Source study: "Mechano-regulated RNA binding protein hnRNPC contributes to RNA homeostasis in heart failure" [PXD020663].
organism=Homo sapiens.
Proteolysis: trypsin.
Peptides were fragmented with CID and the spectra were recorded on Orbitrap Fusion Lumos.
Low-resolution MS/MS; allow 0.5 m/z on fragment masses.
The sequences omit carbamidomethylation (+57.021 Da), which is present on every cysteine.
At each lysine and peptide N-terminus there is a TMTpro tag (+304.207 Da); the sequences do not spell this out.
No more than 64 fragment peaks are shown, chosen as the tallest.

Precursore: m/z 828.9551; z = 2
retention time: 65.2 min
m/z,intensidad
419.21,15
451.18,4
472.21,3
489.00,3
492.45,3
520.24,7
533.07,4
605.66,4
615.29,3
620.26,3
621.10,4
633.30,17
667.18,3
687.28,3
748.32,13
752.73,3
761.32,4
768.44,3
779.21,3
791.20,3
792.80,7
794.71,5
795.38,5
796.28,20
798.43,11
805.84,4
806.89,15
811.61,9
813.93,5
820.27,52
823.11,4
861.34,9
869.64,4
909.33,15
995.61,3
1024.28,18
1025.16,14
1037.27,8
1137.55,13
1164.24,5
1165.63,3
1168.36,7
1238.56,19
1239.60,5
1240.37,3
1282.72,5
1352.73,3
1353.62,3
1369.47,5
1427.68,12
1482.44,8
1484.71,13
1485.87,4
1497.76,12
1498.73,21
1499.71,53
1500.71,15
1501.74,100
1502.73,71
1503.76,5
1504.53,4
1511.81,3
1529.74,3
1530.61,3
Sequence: NTLYLQMNSLR
Conf.: 99%
Not ruled out: nothing close
Mods: only the fixed ones
Precursor error: -2.0 ppm
Explained intensity: 36%
Backbone bonds with an ion: 9 of 10
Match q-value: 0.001
Neutral mass: 1655.896 Da
Annotation:
b1 419.21
y4-NH3 472.21
y4 489.00
b2 520.24
b3-H2O 615.29
y5 620.26
b3 633.30
y6 748.32
a4 768.44
b4-NH3 779.21
b4 796.28
prec-H2O++ 820.27
y7 861.34
b5 909.33
y8 1024.28
y8 iso1 1025.16
b6 1037.27
y9 1137.55
b7 1168.36
y10 1238.56
y10 iso1 1239.60
b8 1282.72
b9 1369.47